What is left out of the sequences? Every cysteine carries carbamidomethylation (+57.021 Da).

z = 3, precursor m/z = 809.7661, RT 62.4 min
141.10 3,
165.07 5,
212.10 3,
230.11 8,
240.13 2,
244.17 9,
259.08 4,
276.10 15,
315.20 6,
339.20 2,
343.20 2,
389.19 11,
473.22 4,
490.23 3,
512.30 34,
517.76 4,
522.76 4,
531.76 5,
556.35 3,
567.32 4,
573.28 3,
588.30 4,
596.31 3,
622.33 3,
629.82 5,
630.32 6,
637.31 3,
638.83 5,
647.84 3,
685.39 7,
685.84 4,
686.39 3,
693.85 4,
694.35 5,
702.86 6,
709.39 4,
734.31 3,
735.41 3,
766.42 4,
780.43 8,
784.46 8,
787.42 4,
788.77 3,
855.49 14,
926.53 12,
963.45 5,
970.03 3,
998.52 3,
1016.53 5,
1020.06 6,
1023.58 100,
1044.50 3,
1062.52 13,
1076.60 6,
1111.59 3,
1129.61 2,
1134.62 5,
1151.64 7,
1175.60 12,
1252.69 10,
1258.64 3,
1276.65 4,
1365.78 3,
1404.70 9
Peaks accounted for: 212.10 = b2-CH4SO+, 230.11 = internal-TQ, 240.13 = internal-PAA, 244.17 = y2+, 259.08 = b2-NH3+, 276.10 = b2+, 315.20 = y3+, 339.20 = internal-PAAV, 343.20 = y6++, 389.19 = b3+, 473.22 = b8-H2O++, 490.23 = b4+, 512.30 = y10++, 522.76 = b9-H2O++, 531.76 = b9++, 556.35 = y5+, 567.32 = y11-H2O++, 588.30 = b10++, 596.31 = internal-PAAVEQ, 629.82 = b11-H2O++, 630.32 = b11-H2O++ isotope, 638.83 = b11++, 685.39 = y6+, 693.85 = b12-H2O++, 694.35 = b12-H2O++ isotope, 702.86 = b12++, 734.31 = b6+, 784.46 = y7+, 855.49 = y8+, 926.53 = y9+, 963.45 = b8+, 998.52 = b9-CH4SO+, 1020.06 = y19++, 1023.58 = y10+, 1044.50 = b9-H2O+, 1062.52 = b9+, 1076.60 = y20++, 1111.59 = b10-CH4SO+, 1134.62 = y11-NH3+, 1151.64 = y11+, 1175.60 = b10+, 1252.69 = y12+, 1258.64 = b11-H2O+, 1276.65 = b11+, 1365.78 = y13+, 1404.70 = b12+
Candidate: M[Oxidation]QLTEDKTVITQPAAVEQIAPK - almost certain, 99%
PTMs: oxidation on M1; Chemical formula: C105H179N27O36S; Theoretical neutral mass: 2426.2727 Da; Mass error: +1.6 ppm; Explained intensity: 86%; Cleavages seen: 16 of 21; Protein: Zinc-ribbon domain-containing protein (cbdbA914, A0A916KMH0); Location: 28-49; Taxon: Dehalococcoides mccartyi; Observed mass: 2426.276 Da; Order taken from the database: M1-Q2, E5-D6, K7-T8, Q18-I19, P21-K22

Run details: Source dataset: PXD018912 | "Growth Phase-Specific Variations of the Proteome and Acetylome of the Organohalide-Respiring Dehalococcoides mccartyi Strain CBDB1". Biological source: Dehalococcoides mccartyi CBDB1. The sample: strain: CBDB1; material: cells; medium: carbonate-buffered synthetic medium with acetate, hydrogen and 1,2,3-trichlorobenzene. Cleavage enzyme: trypsin.